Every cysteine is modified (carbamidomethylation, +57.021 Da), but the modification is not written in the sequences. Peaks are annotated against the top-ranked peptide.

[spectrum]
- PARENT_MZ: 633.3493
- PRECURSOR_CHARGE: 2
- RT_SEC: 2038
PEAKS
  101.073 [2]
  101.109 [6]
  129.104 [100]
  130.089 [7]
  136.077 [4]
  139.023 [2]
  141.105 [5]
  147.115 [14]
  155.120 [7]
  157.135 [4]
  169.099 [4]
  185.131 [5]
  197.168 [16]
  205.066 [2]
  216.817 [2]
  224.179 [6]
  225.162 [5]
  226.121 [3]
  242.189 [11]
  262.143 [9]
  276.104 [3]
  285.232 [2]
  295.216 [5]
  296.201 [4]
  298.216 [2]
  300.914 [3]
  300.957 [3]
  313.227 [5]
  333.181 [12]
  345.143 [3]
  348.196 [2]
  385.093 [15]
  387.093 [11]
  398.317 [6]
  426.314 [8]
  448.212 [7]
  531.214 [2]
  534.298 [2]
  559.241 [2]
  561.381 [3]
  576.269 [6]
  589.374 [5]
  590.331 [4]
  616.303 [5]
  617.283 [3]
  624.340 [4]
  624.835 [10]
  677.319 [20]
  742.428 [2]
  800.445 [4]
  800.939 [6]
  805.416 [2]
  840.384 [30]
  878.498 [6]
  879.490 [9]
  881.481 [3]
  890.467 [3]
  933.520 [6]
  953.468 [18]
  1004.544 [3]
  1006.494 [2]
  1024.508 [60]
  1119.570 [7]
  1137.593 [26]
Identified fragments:
y1 +K 147.12
y2 +D 262.14
y3 +A 333.18
y4 +D 448.21
y5 +Q 576.27
y6 +T 677.32
y7 +Y 840.38
y8 +L 953.47
y9 +A 1024.51
y10 +L 1137.59
b2 +KL 242.19
b3 +A 313.23
b4 +L 426.31
b5 +Y 589.37
b8 +TQD 933.52
y1-H2O 129.10
y1-NH3 130.09
y5-NH3 559.24
y9-H2O 1006.49
b2-H2O 224.18
b2-NH3 225.16
b3-H2O 295.22
b3-NH3 296.20
a1 101.11
a3 285.23
a4 398.32
a5 561.38
prec-H2O 2+ 624.34
prec-NH3 2+ 624.84
LA-CO internal 157.14
LA internal 185.13
LAL internal 298.22
TQD internal 345.14
ALY internal 348.20
immonium Q 101.07
immonium Y 136.08
Assignment: KLALYTQDADK (prob. 0.99)
Explained intensity: 75% | Backbone bonds with an ion: 10 of 10 | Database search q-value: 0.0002 | Protein's organism: Carnobacterium maltaromaticum

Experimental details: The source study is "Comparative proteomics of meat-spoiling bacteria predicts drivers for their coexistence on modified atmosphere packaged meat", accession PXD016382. The protease used was trypsin. How were the spectra acquired? On Q Exactive HF-X, using HCD.